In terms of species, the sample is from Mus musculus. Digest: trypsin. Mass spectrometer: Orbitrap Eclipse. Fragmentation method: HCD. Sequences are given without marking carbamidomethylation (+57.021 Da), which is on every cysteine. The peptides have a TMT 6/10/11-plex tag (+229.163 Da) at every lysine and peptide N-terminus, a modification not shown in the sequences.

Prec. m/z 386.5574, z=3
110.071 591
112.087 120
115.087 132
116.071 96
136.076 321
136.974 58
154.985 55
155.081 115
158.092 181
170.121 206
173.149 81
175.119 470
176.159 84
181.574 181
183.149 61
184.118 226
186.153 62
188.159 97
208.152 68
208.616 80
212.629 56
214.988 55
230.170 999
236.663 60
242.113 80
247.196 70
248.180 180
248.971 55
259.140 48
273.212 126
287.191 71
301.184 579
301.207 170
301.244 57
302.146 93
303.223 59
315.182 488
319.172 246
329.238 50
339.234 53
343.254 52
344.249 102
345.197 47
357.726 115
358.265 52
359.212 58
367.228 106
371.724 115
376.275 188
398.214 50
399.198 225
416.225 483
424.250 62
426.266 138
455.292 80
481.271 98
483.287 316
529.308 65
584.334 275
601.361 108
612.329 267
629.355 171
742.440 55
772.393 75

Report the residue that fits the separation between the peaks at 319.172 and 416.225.
Measured gap 97.053 versus residue mass 97.053: a match to proline (P).

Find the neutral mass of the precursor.
The expression (m/z − 1.00728) × 3 evaluates to 1156.650 Da.

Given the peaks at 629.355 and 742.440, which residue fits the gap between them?
The gap amounts to 113.085; the matching residue is leucine or isoleucine (L/I) at residue mass 113.084.

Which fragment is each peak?
175.119: y1, 319.172: y3, 416.225: y4, 208.616: y4++, 529.308: y5, 772.393: y8, 629.355: b4, 315.182: b4++, 742.440: b5, 371.724: b5++, 158.092: y1-NH3, 302.146: y3-NH3, 398.214: y4-H2O, 399.198: y4-NH3, 426.266: b2-NH3, 483.287: b3-NH3, 612.329: b4-NH3, 601.361: a4, 242.113: internal PGS, 112.087: immonium R-NH3, 230.170: tag ion

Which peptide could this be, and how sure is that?
RGGELPGSR (near certain)